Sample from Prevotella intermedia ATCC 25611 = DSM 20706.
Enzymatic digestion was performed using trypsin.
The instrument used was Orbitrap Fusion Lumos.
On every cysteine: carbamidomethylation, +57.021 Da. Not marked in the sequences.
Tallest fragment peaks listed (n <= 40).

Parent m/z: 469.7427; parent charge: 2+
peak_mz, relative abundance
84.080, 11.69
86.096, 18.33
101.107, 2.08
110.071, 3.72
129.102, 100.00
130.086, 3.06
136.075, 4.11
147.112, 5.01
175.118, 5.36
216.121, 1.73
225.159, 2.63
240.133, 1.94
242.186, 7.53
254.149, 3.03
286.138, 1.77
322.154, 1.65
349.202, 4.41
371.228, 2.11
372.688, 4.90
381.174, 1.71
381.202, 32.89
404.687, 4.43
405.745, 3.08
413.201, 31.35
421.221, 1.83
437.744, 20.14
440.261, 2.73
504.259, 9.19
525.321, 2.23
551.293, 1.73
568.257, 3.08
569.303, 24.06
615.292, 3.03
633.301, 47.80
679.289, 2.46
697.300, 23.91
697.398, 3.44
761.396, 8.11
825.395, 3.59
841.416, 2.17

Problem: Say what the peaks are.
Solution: 175.118 [y_1], 322.154 [y_2], 421.221 [y_3], 568.257 [y_4], 697.300 [y_5], 825.395 [y_6], 413.201 [y_6 2+], 242.186 [b_2], 371.228 [b_3], 504.259 [y_4-CH4SO], 633.301 [y_5-CH4SO], 679.289 [y_5-H2O], 761.396 [y_6-CH4SO], 381.202 [y_6-CH4SO 2+], 404.687 [y_6-NH3 2+], 225.159 [b_2-NH3], 437.744 [precursor-CH4SO 2+], 84.080 [imm K-NH3], 86.096 [imm L/I], 101.107 [imm K]

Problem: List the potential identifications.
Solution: IKEM(ox)VM(ox)R
Confidence in the match: 99%

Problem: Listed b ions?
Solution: b2 and b3.

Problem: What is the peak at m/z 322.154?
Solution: For m/z 322.154, the assignment is y_2: the last 2 residues (MR), charge 1+.